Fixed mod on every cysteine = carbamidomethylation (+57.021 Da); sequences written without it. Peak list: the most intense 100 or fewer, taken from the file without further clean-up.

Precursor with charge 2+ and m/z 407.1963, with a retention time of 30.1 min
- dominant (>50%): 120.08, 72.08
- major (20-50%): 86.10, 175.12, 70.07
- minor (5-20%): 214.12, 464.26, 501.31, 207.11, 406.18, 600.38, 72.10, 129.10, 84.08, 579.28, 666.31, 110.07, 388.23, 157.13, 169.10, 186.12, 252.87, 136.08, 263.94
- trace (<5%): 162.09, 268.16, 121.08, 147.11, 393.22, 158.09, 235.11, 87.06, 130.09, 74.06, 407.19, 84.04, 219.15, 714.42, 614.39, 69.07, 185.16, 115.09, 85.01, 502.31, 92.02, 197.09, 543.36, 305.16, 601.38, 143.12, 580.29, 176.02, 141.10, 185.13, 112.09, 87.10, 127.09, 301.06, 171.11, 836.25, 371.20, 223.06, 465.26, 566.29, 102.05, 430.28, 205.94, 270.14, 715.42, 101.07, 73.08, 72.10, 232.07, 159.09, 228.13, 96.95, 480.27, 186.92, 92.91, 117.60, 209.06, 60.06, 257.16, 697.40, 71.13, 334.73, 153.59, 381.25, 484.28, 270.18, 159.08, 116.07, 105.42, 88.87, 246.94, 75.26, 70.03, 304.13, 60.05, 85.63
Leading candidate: FSDAAFR, near certain, 99%
Precursor error: -4.5 ppm
Protein: Hydrogenase transcriptional regulatory protein (hoxA, A0A088N9I8)
Peak labels: 60.05 is immonium S; 112.09 is immonium R-NH3; 120.08 is immonium F; 121.08 is immonium F 13C; 158.09 is y1-NH3; 175.12 is y1; 207.11 is a2; 235.11 is b2; 305.16 is y2-NH3; 393.22 is y3; 464.26 is y4; 465.26 is y4 13C; 579.28 is y5; 580.29 is y5 13C; 666.31 is y6
Probable co-eluting peptide: VNVLNVR, charge 2, m/z 407.25; its peaks: 214.12 is b2; 388.23 is y3; 501.31 is y4; 600.38 is y5; 714.42 is y6

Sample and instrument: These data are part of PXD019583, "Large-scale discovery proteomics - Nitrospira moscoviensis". Sampled organism(s): Nitrospira moscoviensis. Sample details: run type: fraction series; strain: M-1; genome: NZ_CP011801.1; material: cells; medium: NOB mineral salts medium with nitrite; setting: membrane bioreactor, steady state; extract: soluble protein fraction, high pH reversed-phase fractionated; fraction: high pH fraction 4. Proteolytic enzyme: trypsin. These spectra were measured on Q Exactive.